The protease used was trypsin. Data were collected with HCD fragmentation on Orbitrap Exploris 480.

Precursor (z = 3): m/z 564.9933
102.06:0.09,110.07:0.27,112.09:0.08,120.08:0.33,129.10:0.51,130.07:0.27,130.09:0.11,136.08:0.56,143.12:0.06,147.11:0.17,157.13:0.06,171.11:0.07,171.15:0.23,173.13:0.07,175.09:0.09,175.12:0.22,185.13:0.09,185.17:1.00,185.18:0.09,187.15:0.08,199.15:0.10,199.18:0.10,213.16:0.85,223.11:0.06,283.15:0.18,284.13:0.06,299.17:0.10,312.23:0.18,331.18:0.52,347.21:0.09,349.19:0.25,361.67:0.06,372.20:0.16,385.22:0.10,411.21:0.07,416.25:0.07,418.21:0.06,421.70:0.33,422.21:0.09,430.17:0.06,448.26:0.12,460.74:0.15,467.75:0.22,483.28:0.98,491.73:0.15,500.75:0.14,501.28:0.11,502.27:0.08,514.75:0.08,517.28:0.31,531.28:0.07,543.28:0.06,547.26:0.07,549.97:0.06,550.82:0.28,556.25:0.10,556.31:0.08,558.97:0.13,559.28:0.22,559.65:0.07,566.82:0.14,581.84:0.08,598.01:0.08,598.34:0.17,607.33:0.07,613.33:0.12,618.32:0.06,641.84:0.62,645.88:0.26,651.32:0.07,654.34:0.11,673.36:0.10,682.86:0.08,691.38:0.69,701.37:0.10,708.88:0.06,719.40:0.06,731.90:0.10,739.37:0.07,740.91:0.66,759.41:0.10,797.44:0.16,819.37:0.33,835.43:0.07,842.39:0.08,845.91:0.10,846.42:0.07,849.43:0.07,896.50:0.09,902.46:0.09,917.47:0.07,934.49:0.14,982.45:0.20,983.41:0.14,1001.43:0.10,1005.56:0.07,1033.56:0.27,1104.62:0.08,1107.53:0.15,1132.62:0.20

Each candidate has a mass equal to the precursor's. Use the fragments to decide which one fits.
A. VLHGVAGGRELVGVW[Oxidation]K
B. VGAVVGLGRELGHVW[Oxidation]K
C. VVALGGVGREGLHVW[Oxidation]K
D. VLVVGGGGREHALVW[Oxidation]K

Answer: D

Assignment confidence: 90%
Annotated peaks:
m/z 102.06: imm(E)
m/z 110.07: imm(H)
m/z 112.09: imm(R-NH3)
m/z 129.10: y1-H2O
m/z 130.09: y1-NH3
m/z 147.11: y1
m/z 185.17: a2
m/z 213.16: b2
m/z 312.23: b3
m/z 331.18: y2-H2O
m/z 349.19: y2
m/z 385.22: y6^2+
m/z 448.26: y3
m/z 556.31: y9^2+
m/z 566.82: b12^2+
m/z 613.33: y11^2+
m/z 641.84: y12^2+
m/z 682.86: y13-NH3^2+
m/z 691.38: y13^2+
m/z 731.90: y14-H2O^2+
m/z 740.91: y14^2+
m/z 797.44: y15^2+
m/z 1104.62: a12
m/z 1132.62: b12